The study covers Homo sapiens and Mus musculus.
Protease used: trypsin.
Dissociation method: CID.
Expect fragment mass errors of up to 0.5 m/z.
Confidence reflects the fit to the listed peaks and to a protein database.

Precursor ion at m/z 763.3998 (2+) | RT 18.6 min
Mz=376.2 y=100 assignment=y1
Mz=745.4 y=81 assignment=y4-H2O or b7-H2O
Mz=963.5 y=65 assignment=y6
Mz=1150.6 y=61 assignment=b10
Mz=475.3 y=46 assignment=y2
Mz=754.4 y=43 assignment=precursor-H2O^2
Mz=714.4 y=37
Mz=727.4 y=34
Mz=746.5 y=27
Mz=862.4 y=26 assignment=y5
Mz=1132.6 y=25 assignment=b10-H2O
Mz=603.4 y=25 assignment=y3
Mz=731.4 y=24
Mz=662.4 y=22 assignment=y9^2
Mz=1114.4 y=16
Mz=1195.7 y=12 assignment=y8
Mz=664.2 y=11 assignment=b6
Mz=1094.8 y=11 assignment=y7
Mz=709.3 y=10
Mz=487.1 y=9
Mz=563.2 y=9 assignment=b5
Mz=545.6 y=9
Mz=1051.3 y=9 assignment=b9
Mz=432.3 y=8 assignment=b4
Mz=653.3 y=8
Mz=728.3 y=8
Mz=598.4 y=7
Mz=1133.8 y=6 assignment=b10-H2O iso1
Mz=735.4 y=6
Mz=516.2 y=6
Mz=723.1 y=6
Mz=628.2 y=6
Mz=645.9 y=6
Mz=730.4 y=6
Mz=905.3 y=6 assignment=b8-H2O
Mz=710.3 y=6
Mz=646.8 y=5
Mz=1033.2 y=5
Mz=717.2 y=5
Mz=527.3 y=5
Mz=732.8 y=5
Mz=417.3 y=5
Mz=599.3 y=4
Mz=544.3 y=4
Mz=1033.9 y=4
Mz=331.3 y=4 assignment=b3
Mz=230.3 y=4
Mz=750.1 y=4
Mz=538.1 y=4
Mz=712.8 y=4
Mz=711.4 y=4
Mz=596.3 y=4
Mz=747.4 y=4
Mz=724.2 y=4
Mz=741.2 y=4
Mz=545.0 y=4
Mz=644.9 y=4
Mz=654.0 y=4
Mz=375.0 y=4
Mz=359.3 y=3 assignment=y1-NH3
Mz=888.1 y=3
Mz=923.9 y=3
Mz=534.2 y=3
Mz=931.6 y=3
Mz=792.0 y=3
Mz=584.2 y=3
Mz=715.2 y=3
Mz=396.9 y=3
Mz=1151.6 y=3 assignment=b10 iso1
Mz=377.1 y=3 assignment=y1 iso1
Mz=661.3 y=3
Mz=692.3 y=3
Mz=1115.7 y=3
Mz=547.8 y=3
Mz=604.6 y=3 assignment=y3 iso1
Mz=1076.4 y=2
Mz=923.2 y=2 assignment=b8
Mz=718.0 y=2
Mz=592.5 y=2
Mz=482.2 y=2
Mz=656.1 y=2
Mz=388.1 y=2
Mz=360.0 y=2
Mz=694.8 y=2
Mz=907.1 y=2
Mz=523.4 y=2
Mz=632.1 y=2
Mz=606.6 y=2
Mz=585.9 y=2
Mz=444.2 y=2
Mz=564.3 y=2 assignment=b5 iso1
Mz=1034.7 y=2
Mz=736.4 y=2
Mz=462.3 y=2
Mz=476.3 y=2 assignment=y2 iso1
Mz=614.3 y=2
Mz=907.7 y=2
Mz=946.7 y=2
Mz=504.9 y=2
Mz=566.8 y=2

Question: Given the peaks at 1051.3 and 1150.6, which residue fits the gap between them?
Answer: Peak-to-peak difference 99.3; matches valine (V), residue mass 99.1.

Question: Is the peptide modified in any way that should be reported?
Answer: Yes. Modification list: carbamidomethylation on C8 and a TMT 6/10/11-plex tag on K11.

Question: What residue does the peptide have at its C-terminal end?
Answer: It is lysine (K).

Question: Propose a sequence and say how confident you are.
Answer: TTQTMTVC[+57.0215]QVK[+229.1629] (secure, 99%)

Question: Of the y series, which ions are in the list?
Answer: y1, y2, y3, y5, y6, y7, y8 and y9.

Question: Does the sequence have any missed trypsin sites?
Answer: No missed cleavages.